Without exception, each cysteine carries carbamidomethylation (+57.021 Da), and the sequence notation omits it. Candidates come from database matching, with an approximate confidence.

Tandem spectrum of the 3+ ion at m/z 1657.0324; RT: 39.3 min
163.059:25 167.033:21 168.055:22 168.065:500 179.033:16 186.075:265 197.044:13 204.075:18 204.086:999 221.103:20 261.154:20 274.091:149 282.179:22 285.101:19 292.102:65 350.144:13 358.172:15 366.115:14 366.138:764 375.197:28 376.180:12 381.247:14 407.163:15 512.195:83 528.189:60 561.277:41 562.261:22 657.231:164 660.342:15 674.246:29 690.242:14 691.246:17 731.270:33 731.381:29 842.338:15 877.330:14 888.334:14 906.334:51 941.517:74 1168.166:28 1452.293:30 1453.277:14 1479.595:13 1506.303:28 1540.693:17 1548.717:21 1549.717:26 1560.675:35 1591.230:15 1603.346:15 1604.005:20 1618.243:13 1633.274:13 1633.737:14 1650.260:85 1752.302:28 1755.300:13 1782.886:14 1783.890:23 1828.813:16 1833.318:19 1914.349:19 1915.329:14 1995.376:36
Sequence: M(ox)HYDQSQPPYYNVTAMNVPIAVWNGGK carrying about 1873 Da of N-glycan of unsettled composition
Match confidence: 90%
Observed mass: 4968.075 Da
Peak annotations:
  168.065 HexNAc-2H2O oxonium
  186.075 HexNAc-H2O oxonium
  204.086 HexNAc oxonium
  221.103 b2-CH4SO
  261.154 y3
  274.091 NeuAc-H2O oxonium
  282.179 internal PIA
  285.101 b2
  292.102 NeuAc oxonium
  358.172 y4-NH3
  366.138 HexHexNAc oxonium
  375.197 y4
  381.247 internal VPIA
  528.189 Hex2HexNAc oxonium
  561.277 y5
  657.231 HexHexNAcNeuAc oxonium
  660.342 y6
  691.246 b5
  731.381 y7
  842.338 b7-CH4SO
  888.334 b7-H2O
  906.334 b7
  941.517 y9
  1548.717 Y0^2
  1650.260 Y1^2

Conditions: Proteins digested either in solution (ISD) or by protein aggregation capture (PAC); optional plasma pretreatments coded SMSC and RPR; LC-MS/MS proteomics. Proteolytic enzyme: trypsin. Spectra were acquired by HCD fragmentation.